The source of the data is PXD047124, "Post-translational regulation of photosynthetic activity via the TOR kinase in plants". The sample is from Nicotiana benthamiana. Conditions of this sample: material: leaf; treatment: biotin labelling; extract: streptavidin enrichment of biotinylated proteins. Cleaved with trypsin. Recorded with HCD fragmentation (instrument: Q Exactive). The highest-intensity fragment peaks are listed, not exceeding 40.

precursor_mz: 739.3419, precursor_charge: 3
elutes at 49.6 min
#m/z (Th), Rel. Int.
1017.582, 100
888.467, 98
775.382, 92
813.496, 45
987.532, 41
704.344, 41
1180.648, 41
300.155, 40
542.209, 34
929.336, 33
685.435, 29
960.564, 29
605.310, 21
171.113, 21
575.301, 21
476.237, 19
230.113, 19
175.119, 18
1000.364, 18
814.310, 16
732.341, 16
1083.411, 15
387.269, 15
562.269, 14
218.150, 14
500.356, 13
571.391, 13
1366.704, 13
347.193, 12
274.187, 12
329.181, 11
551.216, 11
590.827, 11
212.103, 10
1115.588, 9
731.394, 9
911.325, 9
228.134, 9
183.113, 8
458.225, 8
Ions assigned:
218.150,y2
347.193,y3
476.237,y4
575.301,y5
704.344,y6
775.382,y7
888.467,y8
987.532,y9
1115.588,y10
562.269,b5
814.310,b7
929.336,b8
1000.364,b9
329.181,y3-H2O
458.225,y4-H2O
911.325,b8-H2O
1083.411,b10-H2O
212.103,int(TQ-H2O)
228.134,int(QV)
230.113,int(TQ)
300.155,int(AEV)
Likeliest peptide: LPM[+15.9949]FGC[+47.9847]TDATQVLAEVEEAK
Probability correct: 85%
Elemental formula: C93H150N22O36S2 | Calculated monoisotopic mass: 2215.0025 Da | Precursor mass error: +0.6 ppm | Cleavages seen: 13 of 19 | Neutral mass: 2215.004 Da | Order not fixed by the main ion series: L1-G5, C6-T7, A19-K20